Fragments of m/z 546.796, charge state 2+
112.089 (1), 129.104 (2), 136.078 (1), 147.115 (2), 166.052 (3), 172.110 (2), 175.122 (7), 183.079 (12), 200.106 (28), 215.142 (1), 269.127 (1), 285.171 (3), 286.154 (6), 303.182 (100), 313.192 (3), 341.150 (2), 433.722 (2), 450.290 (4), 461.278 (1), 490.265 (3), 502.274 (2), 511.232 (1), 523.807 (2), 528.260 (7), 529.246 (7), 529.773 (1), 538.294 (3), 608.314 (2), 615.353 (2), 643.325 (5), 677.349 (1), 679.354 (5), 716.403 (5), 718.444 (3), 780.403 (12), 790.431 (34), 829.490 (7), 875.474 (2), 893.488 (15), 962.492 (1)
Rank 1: AQLTAM[Oxidation]NTVK (prob. 0.99)
Mods: oxidation on M6
Share of listed intensity explained: 33%
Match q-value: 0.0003
From protein: Aminopeptidase P family protein (ykvY, A0A1D2LE84)
Location: 258-267
Taxon: Brochothrix thermosphacta
Peaks accounted for:
- 129.104: y1-H2O
- 147.115: y1
- 172.110: a2
- 183.079: b2-NH3
- 200.106: b2
- 313.192: b3
- 461.278: y4
- 502.274: y9-H2O++
- 608.314: y5
- 615.353: y6-CH4SO
- 679.354: y6
- 716.403: y7-CH4SO
- 780.403: y7
- 829.490: y8-CH4SO
- 875.474: y8-H2O
- 893.488: y8

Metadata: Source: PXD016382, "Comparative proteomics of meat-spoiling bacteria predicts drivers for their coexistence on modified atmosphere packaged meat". Sample details: material: bacterial cells; medium: meat simulation medium; time: exponential growth phase. Peptides were generated by digestion with trypsin. Data were collected with HCD fragmentation on Q Exactive HF-X.